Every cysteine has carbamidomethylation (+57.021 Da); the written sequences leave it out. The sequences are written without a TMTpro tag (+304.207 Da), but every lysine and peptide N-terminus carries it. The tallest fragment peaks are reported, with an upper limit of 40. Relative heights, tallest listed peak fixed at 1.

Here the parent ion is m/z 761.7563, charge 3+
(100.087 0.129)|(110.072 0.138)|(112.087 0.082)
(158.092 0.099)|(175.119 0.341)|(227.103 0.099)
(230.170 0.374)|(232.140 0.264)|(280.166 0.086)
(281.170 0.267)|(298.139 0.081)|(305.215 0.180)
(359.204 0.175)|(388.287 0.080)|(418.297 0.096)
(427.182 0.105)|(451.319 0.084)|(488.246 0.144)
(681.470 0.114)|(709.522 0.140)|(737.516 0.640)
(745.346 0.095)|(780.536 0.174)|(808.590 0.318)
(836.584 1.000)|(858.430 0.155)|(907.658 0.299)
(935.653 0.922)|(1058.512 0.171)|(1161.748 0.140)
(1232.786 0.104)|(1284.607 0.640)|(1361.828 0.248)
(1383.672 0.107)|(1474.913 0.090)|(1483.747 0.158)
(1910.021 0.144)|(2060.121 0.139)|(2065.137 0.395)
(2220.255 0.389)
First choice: KVVPEAELQEETM[Oxidation]R
Conf.: 99%
Calculated mass: 2282.2437 Da; Error: +1.5 ppm; Explained intensity: 68%; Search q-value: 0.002; Protein: Enoyl-CoA hydratase domain-containing protein 3, mitochondrial (ECHDC3, Q96DC8); Neutral mass: 2282.247 Da; Termini: one end was not made by the enzyme; Order taken from the database: P4-E5, Q9-M13
Peak identities:
(100.087 0.129) (?)|(110.072 0.138) (?)|(112.087 0.082) (imm R-NH3)
(158.092 0.099) (y1-NH3)|(175.119 0.341) (y1)|(227.103 0.099) (internal-PE)
(230.170 0.374) (?)|(232.140 0.264) (?)|(280.166 0.086) (?)
(281.170 0.267) (?)|(298.139 0.081) (internal-PEA)|(305.215 0.180) (cleaved tag)
(359.204 0.175) (y3-CH4SO)|(388.287 0.080) (?)|(418.297 0.096) (?)
(427.182 0.105) (internal-PEAE)|(451.319 0.084) (?)|(488.246 0.144) (y4-CH4SO)
(681.470 0.114) (?)|(709.522 0.140) (a1)|(737.516 0.640) (b1)
(745.346 0.095) (y6-CH4SO)|(780.536 0.174) (?)|(808.590 0.318) (a2)
(836.584 1.000) (b2)|(858.430 0.155) (y7-CH4SO)|(907.658 0.299) (a3)
(935.653 0.922) (b3)|(1058.512 0.171) (y9-CH4SO)|(1161.748 0.140) (b5)
(1232.786 0.104) (b6)|(1284.607 0.640) (y11-CH4SO)|(1361.828 0.248) (b7)
(1383.672 0.107) (y12-CH4SO)|(1474.913 0.090) (b8)|(1483.747 0.158) (?)
(1910.021 0.144) (?)|(2060.121 0.139) (?)|(2065.137 0.395) (?)
(2220.255 0.389) (?)

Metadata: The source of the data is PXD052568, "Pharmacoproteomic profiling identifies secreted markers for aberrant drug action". Sample: Homo sapiens. Conditions of this sample: strain: HepaRG. Protein cleavage by trypsin.